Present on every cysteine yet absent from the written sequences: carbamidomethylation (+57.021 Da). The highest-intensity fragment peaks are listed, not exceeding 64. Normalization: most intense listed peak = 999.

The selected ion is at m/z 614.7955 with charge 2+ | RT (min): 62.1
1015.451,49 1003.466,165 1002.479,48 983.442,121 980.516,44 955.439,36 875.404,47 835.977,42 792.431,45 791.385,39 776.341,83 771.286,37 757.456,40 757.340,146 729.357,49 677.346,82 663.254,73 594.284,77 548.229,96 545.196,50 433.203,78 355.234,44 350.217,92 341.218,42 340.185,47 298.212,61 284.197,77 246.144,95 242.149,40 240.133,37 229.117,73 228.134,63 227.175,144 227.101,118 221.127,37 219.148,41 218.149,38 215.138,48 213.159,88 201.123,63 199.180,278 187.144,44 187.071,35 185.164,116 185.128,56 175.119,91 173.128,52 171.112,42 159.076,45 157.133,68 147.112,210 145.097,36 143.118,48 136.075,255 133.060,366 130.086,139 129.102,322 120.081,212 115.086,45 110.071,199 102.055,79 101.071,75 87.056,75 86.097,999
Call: VLHDEYPELN
How sure: 99%
Alternative assignments: none found
Modifications: none
Chemical formula: C55H81N13O19
Precursor error: -0.6 ppm
Matched intensity: 42%
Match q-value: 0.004
Observed mass: 1227.576 Da
Residues the ladder does not order: V1-L2, D4-E5, Y6-E8
Peak assignments: 133.060 -> y1; 246.144 -> y2; 213.159 -> b2; 350.217 -> b3; 594.284 -> b5; 983.442 -> b8; 228.134 -> y2-H2O; 229.117 -> y2-NH3; 185.164 -> a2; 340.185 -> int PEL; 545.196 -> int HDEY; 86.097 -> imm. L/I; 87.056 -> imm. N; 102.055 -> imm. E; 110.071 -> imm. H; 136.075 -> imm. Y

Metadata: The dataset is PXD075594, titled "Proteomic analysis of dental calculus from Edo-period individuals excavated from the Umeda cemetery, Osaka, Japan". Sample details: organism: Homo sapiens; material: dental calculus (archaeological). Proteins were proteolysed with trypsin. The instrument was Q Exactive Plus, and the fragmentation method was HCD.